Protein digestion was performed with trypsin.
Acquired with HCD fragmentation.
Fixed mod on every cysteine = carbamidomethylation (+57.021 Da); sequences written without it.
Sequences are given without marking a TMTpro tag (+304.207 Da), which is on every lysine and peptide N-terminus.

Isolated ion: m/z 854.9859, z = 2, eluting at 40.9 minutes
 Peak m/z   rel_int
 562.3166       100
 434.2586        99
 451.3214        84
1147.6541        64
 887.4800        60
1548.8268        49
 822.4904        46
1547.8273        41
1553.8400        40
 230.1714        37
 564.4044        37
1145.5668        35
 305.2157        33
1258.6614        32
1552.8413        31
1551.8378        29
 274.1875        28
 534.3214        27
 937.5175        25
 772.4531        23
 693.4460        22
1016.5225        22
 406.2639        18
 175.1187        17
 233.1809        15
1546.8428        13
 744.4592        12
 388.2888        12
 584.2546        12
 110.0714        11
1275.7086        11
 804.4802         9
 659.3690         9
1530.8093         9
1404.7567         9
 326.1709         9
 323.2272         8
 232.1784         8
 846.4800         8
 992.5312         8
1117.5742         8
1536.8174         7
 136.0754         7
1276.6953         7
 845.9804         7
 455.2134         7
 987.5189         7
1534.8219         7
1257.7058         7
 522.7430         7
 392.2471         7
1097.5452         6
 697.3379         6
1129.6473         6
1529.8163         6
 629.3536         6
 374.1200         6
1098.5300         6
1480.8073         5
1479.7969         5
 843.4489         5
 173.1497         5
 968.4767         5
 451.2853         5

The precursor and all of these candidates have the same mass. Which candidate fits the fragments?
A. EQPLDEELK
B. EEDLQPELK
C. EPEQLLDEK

Answer: A (EQPLDEELK). Ion types: b and y; matched: 15 for A, 8 for B and 4 for C.

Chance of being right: 99%
Peak labels: intact tag 305.22; internal PLD 326.17; internal DEE 374.12; a1 406.26; b1 434.26; y1 451.32; internal PLDE 455.21; a2 534.32; b2 562.32; y2 564.40; internal PLDEE 584.25; y8-H2O²⁺ 629.35; b3 659.37; y3 693.45; internal PLDEEL 697.34; a4 744.46; b4 772.45; y4-H2O 804.48; y4 822.49; prec-H2O²⁺ 845.98; prec-NH3²⁺ 846.48; b5 887.48; y5 937.52; b6 1016.52; a7 1117.57; y7-H2O 1129.65; b7 1145.57; y7 1147.65; y8-H2O 1257.71; b8 1258.66; y8 1275.71